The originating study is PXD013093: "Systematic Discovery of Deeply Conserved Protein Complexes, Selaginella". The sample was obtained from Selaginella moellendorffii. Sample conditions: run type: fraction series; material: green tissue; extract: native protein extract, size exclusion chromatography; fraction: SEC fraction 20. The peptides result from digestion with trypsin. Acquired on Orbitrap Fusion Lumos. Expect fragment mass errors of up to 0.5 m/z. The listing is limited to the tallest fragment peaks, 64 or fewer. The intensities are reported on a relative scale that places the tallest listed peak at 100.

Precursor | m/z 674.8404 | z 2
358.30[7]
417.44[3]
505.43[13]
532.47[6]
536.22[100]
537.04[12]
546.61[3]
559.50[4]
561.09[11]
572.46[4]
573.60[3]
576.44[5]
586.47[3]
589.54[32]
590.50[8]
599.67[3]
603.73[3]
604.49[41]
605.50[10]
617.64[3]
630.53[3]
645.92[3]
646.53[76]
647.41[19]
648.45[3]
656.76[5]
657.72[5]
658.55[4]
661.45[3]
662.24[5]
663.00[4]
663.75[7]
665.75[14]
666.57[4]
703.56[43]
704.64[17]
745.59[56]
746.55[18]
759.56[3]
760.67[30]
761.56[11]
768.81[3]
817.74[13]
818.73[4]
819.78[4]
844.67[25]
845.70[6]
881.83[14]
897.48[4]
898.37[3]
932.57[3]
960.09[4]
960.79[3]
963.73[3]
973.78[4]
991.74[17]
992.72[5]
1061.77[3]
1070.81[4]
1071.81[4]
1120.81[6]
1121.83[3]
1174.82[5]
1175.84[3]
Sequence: DIEFVVGGDELR
Chance of being right: 99%
Modified residues: none | Formula: C59H93N15O21 | Precursor mass error: -0.6 ppm | Share of listed intensity explained: 68% | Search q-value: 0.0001 | Measured neutral mass: 1347.666 Da | Order not shown by the fragments: D1-I2
Peak labels: 358.30 is b3 | 417.44 is y3 | 505.43 is b4 | 532.47 is y4 | 561.09 is y10^2 | 572.46 is y5-NH3 | 576.44 is a5 | 586.47 is b5-H2O | 589.54 is y5 | 590.50 is y5+i | 604.49 is b5 | 605.50 is b5+i | 646.53 is y6 | 647.41 is y6+i | 703.56 is b6 | 704.64 is b6+i | 745.59 is y7 | 746.55 is y7+i | 760.67 is b7 | 761.56 is b7+i | 817.74 is b8 | 818.73 is b8+i | 844.67 is y8 | 845.70 is y8+i | 932.57 is b9 | 973.78 is y9-H2O | 991.74 is y9 | 992.72 is y9+i | 1061.77 is b10 | 1120.81 is y10 | 1121.83 is y10+i | 1174.82 is b11 | 1175.84 is b11+i